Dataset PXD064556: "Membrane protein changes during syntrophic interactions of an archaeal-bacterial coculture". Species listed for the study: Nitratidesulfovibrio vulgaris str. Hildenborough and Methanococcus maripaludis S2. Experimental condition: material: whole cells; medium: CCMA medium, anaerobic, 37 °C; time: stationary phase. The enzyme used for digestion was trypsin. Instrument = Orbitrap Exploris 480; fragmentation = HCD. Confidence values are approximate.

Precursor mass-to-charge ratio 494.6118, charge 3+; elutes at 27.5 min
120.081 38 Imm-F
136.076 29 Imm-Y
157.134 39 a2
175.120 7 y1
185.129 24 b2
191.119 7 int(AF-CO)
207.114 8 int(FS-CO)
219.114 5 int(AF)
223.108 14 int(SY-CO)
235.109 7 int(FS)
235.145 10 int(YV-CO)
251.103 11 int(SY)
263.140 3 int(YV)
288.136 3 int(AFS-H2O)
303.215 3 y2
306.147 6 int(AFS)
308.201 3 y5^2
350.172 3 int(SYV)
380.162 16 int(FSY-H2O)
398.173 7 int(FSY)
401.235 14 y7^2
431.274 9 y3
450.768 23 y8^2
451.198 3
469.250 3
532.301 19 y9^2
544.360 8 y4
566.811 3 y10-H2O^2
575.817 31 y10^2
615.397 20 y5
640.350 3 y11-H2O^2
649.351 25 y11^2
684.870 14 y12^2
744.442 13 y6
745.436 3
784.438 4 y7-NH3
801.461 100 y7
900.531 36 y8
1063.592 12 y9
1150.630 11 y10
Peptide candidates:
#1 LAFSYVGEAIQKR	99%
Mods: none; Calculated monoisotopic mass: 1480.8038 Da; Mass error: +6.6 ppm; From protein: Enoyl-[acyl-carrier-protein] reductase [NADH] (fabI, Q72DY5); Observed mass: 1480.814 Da; Stretches of unproven order: none